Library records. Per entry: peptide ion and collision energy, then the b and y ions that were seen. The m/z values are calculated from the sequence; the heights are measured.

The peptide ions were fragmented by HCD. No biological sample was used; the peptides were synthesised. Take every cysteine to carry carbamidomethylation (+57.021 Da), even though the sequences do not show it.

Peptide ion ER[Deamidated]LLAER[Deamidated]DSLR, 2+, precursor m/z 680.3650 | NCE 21
- 175.119 9 (y1+)
- 287.135 29 (b2+)
- 288.203 4 (y2+)
- 375.235 10 (y3+)
- 400.219 37 (b3+)
- 424.217 1 (y7++)
- 480.759 6 (y8++)
- 490.262 21 (y4+)
- 513.303 18 (b4+)
- 537.301 17 (y9++)
- 584.340 11 (b5+)
- 615.844 3 (y10++)
- 647.347 34 (y5+)
- 713.383 4 (b6+)
- 776.390 55 (y6+)
- 847.427 100 (y7+)
- 870.468 2 (b7+)
- 960.511 58 (y8+)
- 985.495 1 (b8+)
- 1073.595 49 (y9+)
- 1185.611 1 (b10+)

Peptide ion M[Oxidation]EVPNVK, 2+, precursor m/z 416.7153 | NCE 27
- 147.113 11 (y1+)
- 229.142 2 (y4++)
- 246.181 6 (y2+)
- 277.085 17 (b2+)
- 278.676 2 (y5++)
- 360.224 5 (y3+)
- 376.154 22 (b3+)
- 457.277 100 (y4+)
- 556.345 33 (y5+)
- 587.249 2 (b5+)
- 685.388 12 (y6+)

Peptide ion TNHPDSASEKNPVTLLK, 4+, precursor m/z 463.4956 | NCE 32
- 147.113 48 (y1+)
- 187.144 24 (y3++)
- 216.098 4 (b2+)
- 237.668 2 (y4++)
- 260.197 58 (y2+)
- 283.122 6 (b5++)
- 326.638 2 (b6++)
- 335.729 14 (y6++)
- 353.157 40 (b3+)
- 373.281 15 (y3+)
- 456.797 8 (y8++)
- 474.329 100 (y4+)
- 521.319 2 (y9++)
- 534.241 21 (b10++)
- 564.835 13 (y10++)
- 565.237 11 (b5+)
- 573.397 7 (y5+)
- 591.263 66 (b11++)
- 639.789 4 (b12++)
- 652.269 14 (b6+)
- 670.450 39 (y6+)
- 723.306 11 (b7+)
- 749.909 8 (y14++)
- 784.493 11 (y7+)
- 810.338 6 (b8+)
- 939.380 20 (b9+)
- 1067.475 7 (b10+)